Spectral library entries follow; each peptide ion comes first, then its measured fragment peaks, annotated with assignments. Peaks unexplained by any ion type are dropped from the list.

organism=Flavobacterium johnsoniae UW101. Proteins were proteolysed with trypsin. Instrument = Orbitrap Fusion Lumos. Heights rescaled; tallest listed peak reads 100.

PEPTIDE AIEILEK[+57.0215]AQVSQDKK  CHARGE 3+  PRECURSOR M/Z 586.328
147.112	11	y1
157.133	100	a2
185.128	39	b2
215.138	22	internal-IE-CO
243.133	21	internal-IE
244.128	5	internal-DK
257.196	4	y2-H2O
275.206	25	y2
314.170	23	b3
331.123	3	internal-SQD
338.206	4	internal-IEI-H2O
356.217	5	internal-IEI
390.233	6	y3
427.253	5	b4
485.259	3	internal-EILE
499.284	3	internal-LEK[+57.0215]A
518.292	3	y4
544.804	15	y9^2
600.319	10	y10-H2O^2
605.322	25	y5
609.324	16	y10^2
656.861	3	y11-H2O^2
657.358	4	y11-NH3^2
665.866	43	y11^2
704.389	15	y6
713.889	3	y12-NH3^2
722.408	28	y12^2
777.923	24	y13-H2O^2
786.928	46	y13^2
815.418	8	y7-NH3
832.446	13	y7
903.483	33	y8
1088.597	14	y9
1217.636	11	y10
1330.720	7	y11
Confidence in the match: 90%

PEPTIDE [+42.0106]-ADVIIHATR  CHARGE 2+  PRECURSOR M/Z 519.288
110.070	14	immonium H
175.118	14	y1
185.164	6	internal-VI-CO
201.085	12	a2
209.102	5	internal-HA
211.070	6	b2-H2O
213.158	3	internal-VI
215.101	4	internal-DV
229.080	65	b2
242.633	18	y4^2
251.148	5	internal-IH
276.165	8	y2
299.175	12	y5^2
300.153	3	a3
310.139	4	b3-H2O
328.148	58	b3
347.202	21	y3
355.717	10	y6^2
364.233	3	internal-IIH
405.251	8	y7^2
441.232	13	b4
467.233	7	y4-NH3
484.260	81	y4
510.282	5	precursor-H2O^2
580.318	3	y5-NH3
597.343	100	y5
710.426	71	y6
809.494	24	y7
924.520	14	y8
Confidence in the match: 90%